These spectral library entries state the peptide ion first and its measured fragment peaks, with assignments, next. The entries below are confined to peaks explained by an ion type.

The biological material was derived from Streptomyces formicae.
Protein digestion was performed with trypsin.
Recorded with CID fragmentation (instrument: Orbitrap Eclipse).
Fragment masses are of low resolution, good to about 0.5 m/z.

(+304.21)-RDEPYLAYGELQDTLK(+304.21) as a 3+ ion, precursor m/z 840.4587
451.3	98	y1+
539.8	21	b6++
564.4	38	y2+
575.3	32	b7++
656.8	20	b8++
665.5	75	y3+
685.4	19	b9++
749.9	96	b10++
780.5	83	y4+
806.4	82	b11++
870.4	63	b12++
908.6	50	y5+
928.0	100	b13++
978.5	37	b14++
1021.7	38	y6+
1026.0	23	b15-H2O++
1035.0	68	b15++
1149.7	25	b7+
1207.7	24	y8+
Posterior probability: 99%